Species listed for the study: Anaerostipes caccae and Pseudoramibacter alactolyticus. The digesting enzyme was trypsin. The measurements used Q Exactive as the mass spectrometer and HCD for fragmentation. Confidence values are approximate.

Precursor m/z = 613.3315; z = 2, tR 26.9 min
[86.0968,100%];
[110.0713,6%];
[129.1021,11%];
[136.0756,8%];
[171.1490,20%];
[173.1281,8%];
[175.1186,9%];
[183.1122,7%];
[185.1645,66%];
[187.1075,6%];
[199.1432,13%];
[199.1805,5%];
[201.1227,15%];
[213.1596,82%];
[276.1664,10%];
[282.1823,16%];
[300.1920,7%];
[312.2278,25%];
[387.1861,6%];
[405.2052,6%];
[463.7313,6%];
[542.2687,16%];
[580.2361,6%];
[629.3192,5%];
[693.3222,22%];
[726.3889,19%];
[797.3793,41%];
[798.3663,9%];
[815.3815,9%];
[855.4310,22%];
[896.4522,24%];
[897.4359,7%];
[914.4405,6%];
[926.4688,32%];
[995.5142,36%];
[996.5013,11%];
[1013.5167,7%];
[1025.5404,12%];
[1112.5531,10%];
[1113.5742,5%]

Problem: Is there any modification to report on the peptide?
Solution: No, there is none to report.

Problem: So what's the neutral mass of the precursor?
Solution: It is 1224.648 Da, since (m/z − 1.00728) × 2 gives that value.

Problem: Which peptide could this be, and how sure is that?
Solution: ISVAELAHETR
Assignment confidence: 99%

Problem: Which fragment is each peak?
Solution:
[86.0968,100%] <imm(L/I)>;
[110.0713,6%] <imm(H)>;
[129.1021,11%] <none>;
[136.0756,8%] <none>;
[171.1490,20%] <none>;
[173.1281,8%] <a2>;
[175.1186,9%] <y1>;
[183.1122,7%] <b2-H2O>;
[185.1645,66%] <none>;
[187.1075,6%] <int(SV)>;
[199.1432,13%] <none>;
[199.1805,5%] <none>;
[201.1227,15%] <b2>;
[213.1596,82%] <none>;
[276.1664,10%] <y2>;
[282.1823,16%] <b3-H2O>;
[300.1920,7%] <b3>;
[312.2278,25%] <none>;
[387.1861,6%] <int(SVAE)>;
[405.2052,6%] <y3>;
[463.7313,6%] <none>;
[542.2687,16%] <y4>;
[580.2361,6%] <none>;
[629.3192,5%] <none>;
[693.3222,22%] <none>;
[726.3889,19%] <y6>;
[797.3793,41%] <none>;
[798.3663,9%] <none>;
[815.3815,9%] <none>;
[855.4310,22%] <y7>;
[896.4522,24%] <none>;
[897.4359,7%] <none>;
[914.4405,6%] <none>;
[926.4688,32%] <y8>;
[995.5142,36%] <none>;
[996.5013,11%] <none>;
[1013.5167,7%] <none>;
[1025.5404,12%] <y9>;
[1112.5531,10%] <none>;
[1113.5742,5%] <none>

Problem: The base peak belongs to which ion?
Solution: Ion: imm(L/I). m/z: 86.0968. Corresponds to the immonium ion of leucine or isoleucine.